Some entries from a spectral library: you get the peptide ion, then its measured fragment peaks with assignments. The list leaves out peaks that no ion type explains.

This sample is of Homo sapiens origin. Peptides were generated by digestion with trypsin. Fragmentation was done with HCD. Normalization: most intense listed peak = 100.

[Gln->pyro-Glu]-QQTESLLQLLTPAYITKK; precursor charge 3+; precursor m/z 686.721
201.124 11 internal SL
212.103 18 a2
213.087 13 internal TE-H2O
223.072 9 b2-NH3
231.098 22 internal TE
240.098 58 b2
242.150 29 internal LQ
300.119 11 internal TES-H2O
318.130 10 internal TES
323.135 26 b3-H2O
324.117 14 b3-NH3
341.146 40 b3
355.234 18 internal LLQ
376.256 16 y3
410.750 33 y7++
442.266 10 internal SLLQ
452.178 30 b4-H2O
461.274 16 y8++
470.189 9 b4
489.340 9 y4
539.211 18 b5-H2O
546.294 9 internal PAYIT
629.388 12 y11-H2O++
629.877 16 y11-NH3++
638.389 9 y11++
652.293 12 b6-H2O
652.403 12 y5
694.930 14 y12++
723.441 9 y6
794.987 24 y14++
820.493 100 y7
921.541 75 y8
1034.625 57 y9
1147.710 38 y10
1275.771 14 y11
Probability: 99%